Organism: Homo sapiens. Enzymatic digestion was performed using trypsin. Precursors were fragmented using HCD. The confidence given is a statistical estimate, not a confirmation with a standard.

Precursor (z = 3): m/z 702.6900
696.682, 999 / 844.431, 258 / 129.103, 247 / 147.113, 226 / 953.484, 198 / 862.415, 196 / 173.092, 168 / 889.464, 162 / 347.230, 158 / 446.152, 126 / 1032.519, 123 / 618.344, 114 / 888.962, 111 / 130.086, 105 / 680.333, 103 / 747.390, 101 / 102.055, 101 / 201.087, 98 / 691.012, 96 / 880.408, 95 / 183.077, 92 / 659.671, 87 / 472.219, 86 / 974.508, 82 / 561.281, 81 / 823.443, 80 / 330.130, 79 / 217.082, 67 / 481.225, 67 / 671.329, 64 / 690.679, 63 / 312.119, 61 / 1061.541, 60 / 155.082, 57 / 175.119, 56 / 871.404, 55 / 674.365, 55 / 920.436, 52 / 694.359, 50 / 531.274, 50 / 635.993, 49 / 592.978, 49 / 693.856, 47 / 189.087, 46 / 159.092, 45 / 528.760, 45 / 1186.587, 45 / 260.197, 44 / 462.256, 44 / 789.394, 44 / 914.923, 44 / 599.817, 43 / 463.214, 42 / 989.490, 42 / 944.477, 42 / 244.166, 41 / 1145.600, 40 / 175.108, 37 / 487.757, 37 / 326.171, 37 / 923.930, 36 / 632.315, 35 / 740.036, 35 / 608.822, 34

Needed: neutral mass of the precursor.
Using (m/z − 1.00728) × 3, the mass is 2105.048 Da.

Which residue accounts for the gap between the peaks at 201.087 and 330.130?
The spacing comes out at 129.043. That corresponds to glutamate (E), residue mass 129.043.

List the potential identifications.
EAEMSRKELGLDEGVDSLK
Certainty: fairly high, 90%

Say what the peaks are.
696.68 precursor-H2O 3+, 129.10 y1-H2O, 147.11 y1, 953.48 y17 2+, 862.42 y8, 173.09 a2, 889.46 y16 2+ isotope, 347.23 y3, 1032.52 y10, 618.34 y6, 888.96 y16 2+, 130.09 y1-NH3, 680.33 b12 2+, 747.39 y7, 102.06 a1, 201.09 b2, 880.41 b16 2+, 183.08 b2-H2O, 659.67 y18 3+, 472.22 b8-H2O 2+, 823.44 y15 2+, 330.13 b3, 481.23 b8 2+, 671.33 b12-H2O 2+, 312.12 b3-H2O, 871.40 b16-H2O 2+, 635.99 y17 3+, 592.98 y16 3+, 528.76 b9-H2O 2+, 260.20 y2, 462.26 y4, 914.92 b17-H2O 2+, 944.48 y17-H2O 2+, 1145.60 y11, 923.93 b17 2+